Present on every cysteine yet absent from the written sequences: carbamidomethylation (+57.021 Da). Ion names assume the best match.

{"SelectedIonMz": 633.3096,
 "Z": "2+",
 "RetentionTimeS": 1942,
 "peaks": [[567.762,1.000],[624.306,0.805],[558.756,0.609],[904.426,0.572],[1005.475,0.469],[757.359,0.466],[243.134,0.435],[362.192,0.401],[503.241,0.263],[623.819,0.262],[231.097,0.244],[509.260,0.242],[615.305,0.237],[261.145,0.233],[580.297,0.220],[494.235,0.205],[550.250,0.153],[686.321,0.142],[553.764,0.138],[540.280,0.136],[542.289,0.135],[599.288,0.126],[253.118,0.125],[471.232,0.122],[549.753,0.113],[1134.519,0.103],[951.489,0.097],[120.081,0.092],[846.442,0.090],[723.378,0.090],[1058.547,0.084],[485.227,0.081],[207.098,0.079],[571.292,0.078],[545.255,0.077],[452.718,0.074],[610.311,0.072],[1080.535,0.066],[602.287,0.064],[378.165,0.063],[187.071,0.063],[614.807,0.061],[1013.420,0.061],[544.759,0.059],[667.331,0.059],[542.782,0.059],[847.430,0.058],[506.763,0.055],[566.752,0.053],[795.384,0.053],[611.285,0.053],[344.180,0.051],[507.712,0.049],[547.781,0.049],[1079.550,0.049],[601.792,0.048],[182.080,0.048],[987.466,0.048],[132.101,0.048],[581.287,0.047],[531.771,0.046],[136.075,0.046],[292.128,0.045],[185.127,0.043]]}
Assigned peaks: 120.081 (imm F), 132.101 (y(1)), 187.071 (b(2)), 231.097 (int. TE), 243.134 (y(2)-H2O), 261.145 (y(2)), 344.180 (y(3)-H2O), 362.192 (y(3)), 378.165 (int. FTE), 452.718 (b(8)(2+)), 471.232 (b(4)), 494.235 (b(9)-H2O(2+)), 503.241 (b(9)(2+)), 509.260 (y(4)), 540.280 (y(9)(2+)), 558.756 (b(10)-H2O(2+)), 567.762 (b(10)(2+)), 571.292 (a(5)), 580.297 (y(5)), 599.288 (b(5)), 624.306 (parent-H2O(2+)), 667.331 (y(6)), 686.321 (b(6)), 757.359 (b(7)), 795.384 (y(7)), 904.426 (b(8)), 951.489 (y(8)), 987.466 (b(9)-H2O), 1005.475 (b(9)), 1079.550 (y(9)), 1134.519 (b(10))
Rank 1: GEQRQSAFTEL (very strong)
Molecular formula: C53H84N16O20
Precursor error: -0.1 ppm
Explained intensity: 73%
Cleavages seen: 9 of 10
Residues the ladder does not order: G1-E2

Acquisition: Dissociation method: HCD. Sample: chemically synthesised peptides.